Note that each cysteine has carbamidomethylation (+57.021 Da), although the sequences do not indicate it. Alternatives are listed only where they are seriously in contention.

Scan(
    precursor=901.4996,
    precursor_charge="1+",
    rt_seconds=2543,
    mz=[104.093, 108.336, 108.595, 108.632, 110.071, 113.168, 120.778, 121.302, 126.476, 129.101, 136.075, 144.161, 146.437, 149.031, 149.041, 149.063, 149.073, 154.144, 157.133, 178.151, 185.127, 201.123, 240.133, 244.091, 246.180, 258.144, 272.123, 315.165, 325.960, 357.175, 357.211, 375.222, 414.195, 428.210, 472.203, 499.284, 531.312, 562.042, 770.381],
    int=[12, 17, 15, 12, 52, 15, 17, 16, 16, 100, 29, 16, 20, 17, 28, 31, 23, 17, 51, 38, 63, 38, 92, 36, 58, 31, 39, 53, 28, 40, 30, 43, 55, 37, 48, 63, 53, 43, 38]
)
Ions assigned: 246.180 -> y2, 375.222 -> y3, 531.312 -> y5, 185.127 -> b2, 428.210 -> b5, 357.211 -> y3-H2O, 157.133 -> a2, 244.091 -> internal-ADG, 272.123 -> internal-DGV
Best match: LAADGVEKV [very strong, 98%]
Monoisotopic mass: 900.4916 Da | Share of listed intensity explained: 29%

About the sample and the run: Sample details: organism: Homo sapiens infected with Mycobacterium bovis BCG; strain: THP-1; material: macrophage-like cells (PMA-differentiated); treatment: infection with BCG-GFP; extract: HLA class I-bound peptides (W6/32 immunoprecipitation); fraction: pooled odd HPLC fractions. There was no protease digestion in this experiment. Tandem mass spectra were obtained on Orbitrap Fusion Lumos.